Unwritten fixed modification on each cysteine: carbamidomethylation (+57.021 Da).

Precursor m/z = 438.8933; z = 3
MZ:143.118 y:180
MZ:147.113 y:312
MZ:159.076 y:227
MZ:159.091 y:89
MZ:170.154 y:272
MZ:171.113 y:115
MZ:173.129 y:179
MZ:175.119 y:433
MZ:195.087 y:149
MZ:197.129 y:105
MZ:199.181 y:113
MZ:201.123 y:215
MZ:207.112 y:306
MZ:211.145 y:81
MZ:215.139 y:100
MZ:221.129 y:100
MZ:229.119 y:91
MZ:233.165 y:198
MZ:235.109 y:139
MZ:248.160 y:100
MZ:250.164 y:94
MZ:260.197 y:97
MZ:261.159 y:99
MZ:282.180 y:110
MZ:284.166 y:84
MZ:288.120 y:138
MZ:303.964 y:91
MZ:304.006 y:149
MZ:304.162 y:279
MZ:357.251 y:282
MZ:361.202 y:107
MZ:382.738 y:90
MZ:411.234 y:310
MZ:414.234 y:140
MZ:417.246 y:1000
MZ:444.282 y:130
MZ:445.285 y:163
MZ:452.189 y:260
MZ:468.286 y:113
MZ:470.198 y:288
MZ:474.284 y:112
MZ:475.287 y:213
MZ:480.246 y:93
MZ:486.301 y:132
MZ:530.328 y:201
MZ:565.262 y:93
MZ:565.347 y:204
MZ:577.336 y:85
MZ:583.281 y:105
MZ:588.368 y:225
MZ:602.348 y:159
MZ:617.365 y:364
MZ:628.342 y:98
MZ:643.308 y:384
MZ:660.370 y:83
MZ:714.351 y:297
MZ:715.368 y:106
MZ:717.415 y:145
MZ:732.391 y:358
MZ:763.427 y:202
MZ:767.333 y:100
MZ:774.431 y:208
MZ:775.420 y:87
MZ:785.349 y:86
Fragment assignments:
  175.119 y1
  304.162 y2
  417.246 y3
  530.328 y4
  617.365 y5
  732.391 y6
  195.087 b2
  470.198 b5
  583.281 b6
  785.349 b8
  715.368 y6-NH3
  414.234 y7-H2O++
  452.189 b5-H2O
  565.262 b6-H2O
  767.333 b8-H2O
Proposed sequence: GHSTSIDSLLER, probability 99%
Chemical formula: C54H91N17O21 | Share of listed intensity explained: 34% | Backbone bonds with an ion: 8 of 11 | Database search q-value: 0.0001 | Protein match: Nesprin-2 (SYNE2, F1MF78) | Measured neutral mass: 1313.658 Da | Order not shown by the fragments: G1-H2, S3-S5

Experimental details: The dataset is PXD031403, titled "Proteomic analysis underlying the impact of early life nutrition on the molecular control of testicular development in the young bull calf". The analysed material came from Bos taurus. Sample details: material: testes parenchyma. The digesting enzyme was trypsin. Fragment spectra were generated by HCD and measured on Q Exactive.